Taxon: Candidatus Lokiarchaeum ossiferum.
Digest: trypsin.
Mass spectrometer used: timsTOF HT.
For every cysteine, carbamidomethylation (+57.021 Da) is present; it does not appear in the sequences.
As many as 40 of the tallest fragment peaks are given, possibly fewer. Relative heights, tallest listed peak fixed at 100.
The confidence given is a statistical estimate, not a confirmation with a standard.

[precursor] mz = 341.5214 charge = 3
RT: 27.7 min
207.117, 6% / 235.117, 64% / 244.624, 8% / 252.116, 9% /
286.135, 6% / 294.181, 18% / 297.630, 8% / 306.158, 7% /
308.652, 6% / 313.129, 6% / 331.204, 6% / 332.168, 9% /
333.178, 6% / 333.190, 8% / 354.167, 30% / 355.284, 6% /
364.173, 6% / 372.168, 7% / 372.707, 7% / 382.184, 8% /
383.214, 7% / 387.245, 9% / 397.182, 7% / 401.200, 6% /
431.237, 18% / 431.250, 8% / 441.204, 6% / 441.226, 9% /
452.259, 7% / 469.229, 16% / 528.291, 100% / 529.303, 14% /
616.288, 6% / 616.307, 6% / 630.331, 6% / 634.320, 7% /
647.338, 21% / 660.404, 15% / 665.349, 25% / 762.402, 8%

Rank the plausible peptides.
IFPHPHFK
Conf.: almost certain, 99%

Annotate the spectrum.
294.181 (y2+); 332.168 (internal-PHP); 333.178 (y5++); 382.184 (internal-FPH); 431.237 (y3+); 469.229 (internal-PHPH); 528.291 (y4+); 665.349 (y5+); 762.402 (y6+)

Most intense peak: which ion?
The ion at m/z 528.291 is y4+, corresponding to the last 4 residues (PHFK), charge 1+.

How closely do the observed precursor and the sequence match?
A theoretical m/z of 341.5239 puts the error at -7.2 ppm.